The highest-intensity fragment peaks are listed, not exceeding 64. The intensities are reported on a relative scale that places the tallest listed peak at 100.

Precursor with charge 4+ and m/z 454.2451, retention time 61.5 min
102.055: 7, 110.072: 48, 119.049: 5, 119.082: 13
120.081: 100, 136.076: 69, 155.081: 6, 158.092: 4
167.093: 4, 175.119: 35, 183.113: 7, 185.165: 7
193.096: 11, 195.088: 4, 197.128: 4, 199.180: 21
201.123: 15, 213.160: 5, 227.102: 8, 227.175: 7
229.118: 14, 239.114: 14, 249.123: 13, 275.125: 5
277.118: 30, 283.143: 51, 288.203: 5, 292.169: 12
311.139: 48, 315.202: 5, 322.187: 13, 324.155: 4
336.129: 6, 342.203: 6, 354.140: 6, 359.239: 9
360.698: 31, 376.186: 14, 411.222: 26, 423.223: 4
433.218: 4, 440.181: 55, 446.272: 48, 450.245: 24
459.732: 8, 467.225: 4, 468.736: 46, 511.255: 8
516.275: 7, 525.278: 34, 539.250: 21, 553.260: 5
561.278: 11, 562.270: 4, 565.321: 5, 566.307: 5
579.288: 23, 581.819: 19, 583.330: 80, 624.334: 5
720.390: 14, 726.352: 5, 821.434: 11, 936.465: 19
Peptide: YFEVILIDTHHSAIR (99%)
Calculated monoisotopic mass: 1812.9523 Da; Error: -0.5 ppm; Intensity explained: 86%; Backbone bonds with an ion: 13 of 14; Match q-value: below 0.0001; Protein: Large ribosomal subunit protein eL15 (RpL15, O17445)
What each peak is: imm E at 102.055; imm H at 110.072; imm F at 120.081; imm Y at 136.076; y1-NH3 at 158.092; y1 at 175.119; int(VI-CO) at 185.165; int(IL-CO) at 199.180; int(EV-CO) at 201.123; int(VI) at 213.160; int(IL) at 227.175; int(EV) at 229.118; int(TH) at 239.114; int(FE-CO) at 249.123; int(HH) at 275.125; int(FE) at 277.118; a2 at 283.143; y2 at 288.203; y5²⁺ at 292.169; b2 at 311.139; int(DTH-H2O) at 336.129; int(EVI) at 342.203; int(DTH) at 354.140; y3 at 359.239; y6²⁺ at 360.698; int(FEV) at 376.186; y7²⁺ at 411.222; b3 at 440.181; y4 at 446.272; y8-H2O²⁺ at 459.732; int(IDTH) at 467.225; y8²⁺ at 468.736; a4 at 511.255; y9-H2O²⁺ at 516.275; y9²⁺ at 525.278; b4 at 539.250; y5-H2O at 565.321; y5-NH3 at 566.307; y10²⁺ at 581.819; y5 at 583.330; y6 at 720.390; y7 at 821.434; y8 at 936.465

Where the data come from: Species of origin: Drosophila melanogaster. Enzyme: trypsin. How were the spectra acquired? On Q Exactive, using HCD.